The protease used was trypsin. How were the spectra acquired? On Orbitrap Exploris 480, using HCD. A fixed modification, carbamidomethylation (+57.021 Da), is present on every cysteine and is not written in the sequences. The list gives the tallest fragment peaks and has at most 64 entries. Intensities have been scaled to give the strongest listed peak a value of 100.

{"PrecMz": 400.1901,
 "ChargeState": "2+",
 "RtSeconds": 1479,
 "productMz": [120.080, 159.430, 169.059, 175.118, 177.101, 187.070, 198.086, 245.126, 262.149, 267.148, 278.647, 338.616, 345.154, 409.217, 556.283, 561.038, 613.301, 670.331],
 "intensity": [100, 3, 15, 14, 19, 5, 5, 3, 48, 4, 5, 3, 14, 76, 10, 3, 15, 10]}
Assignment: EGGFFSR
Confidence: high
PTMs: none
Precursor mass error: -0.5 ppm
Share of listed intensity explained: 85%
Bonds covered: 6 of 6
Order not shown by the fragments: none
Assignments: 175.118 y(1), 262.149 y(2), 409.217 y(3), 556.283 y(4), 278.647 y(4)^2+, 613.301 y(5), 670.331 y(6), 187.070 b(2), 245.126 y(2)-NH3, 169.059 b(2)-H2O, 120.080 imm F